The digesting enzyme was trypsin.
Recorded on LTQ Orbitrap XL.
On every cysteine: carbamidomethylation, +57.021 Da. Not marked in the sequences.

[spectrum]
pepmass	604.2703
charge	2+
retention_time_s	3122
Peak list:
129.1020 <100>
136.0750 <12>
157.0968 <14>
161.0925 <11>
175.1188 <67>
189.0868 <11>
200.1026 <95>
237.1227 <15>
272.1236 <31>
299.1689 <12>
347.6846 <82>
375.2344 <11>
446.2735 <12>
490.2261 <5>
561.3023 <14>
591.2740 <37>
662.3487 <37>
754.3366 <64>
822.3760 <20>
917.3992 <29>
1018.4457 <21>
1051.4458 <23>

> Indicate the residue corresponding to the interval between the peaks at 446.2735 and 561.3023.
The two peaks differ by 115.0288; this matches aspartate (D), residue mass 115.0269.

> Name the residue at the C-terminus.
Arginine [R].

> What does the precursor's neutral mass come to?
Neutral mass = 2 × (m/z − 1.00728) = 1206.526 Da.

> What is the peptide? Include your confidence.
GVDNCTDASLR
P(correct): 99%

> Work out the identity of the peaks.
  129.1020 a2
  157.0968 b2
  175.1188 y1
  272.1236 b3
  375.2344 y3
  446.2735 y4
  561.3023 y5
  662.3487 y6
  822.3760 y7
  1051.4458 y9

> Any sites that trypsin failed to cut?
No.

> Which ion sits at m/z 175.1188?
You are looking at y1 at m/z 175.1188, which corresponds to the last residue (R), charge 1+.